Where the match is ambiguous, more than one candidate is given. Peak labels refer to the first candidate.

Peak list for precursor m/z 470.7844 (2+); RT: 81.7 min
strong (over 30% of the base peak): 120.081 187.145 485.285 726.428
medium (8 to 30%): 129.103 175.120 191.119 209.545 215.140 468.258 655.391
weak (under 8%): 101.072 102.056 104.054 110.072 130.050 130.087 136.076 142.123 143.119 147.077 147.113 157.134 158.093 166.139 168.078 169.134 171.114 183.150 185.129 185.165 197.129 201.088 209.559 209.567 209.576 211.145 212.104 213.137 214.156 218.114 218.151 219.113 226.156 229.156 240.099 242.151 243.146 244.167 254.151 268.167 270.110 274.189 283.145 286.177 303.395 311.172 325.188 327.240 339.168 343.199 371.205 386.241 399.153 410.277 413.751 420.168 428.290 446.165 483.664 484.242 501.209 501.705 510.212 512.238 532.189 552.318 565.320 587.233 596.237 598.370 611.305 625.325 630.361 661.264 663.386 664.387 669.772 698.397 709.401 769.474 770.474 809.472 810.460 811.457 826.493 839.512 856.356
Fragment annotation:
143.119: internal-GI-CO
157.134: internal-LA-CO
158.093: y(1)-NH3
171.114: internal-GI
175.120: y(1)
183.150: internal-IP-CO
185.129: internal-LA
187.145: a(2)
197.129: b(2)-H2O
211.145: internal-IP
212.104: internal-PN
215.140: b(2)
242.151: internal-LAG
243.146: y(4)++
268.167: b(3)-H2O
274.189: y(2)
286.177: b(3)
311.172: internal-PNV
325.188: b(4)-H2O
343.199: b(4)
371.205: y(3)-NH3
468.258: y(4)-NH3
485.285: y(4)
598.370: y(5)
655.391: y(6)
709.401: y(7)-NH3
726.428: y(7)
839.512: y(8)
Best candidate: TLAGIPNVR 0.99
Chemical formula: C41H73N13O12; Precursor error: +4.3 ppm; Share of listed intensity explained: 63%; Observed mass: 939.554 Da; Specificity: one end was not made by the enzyme; Order not fixed by the main ion series: P6-N7

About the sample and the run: In terms of species, the sample is from Drosophila melanogaster. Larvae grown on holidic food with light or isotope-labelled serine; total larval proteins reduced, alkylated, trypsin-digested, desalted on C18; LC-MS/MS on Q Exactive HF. Cleaved with trypsin. Note that fragmentation was by HCD.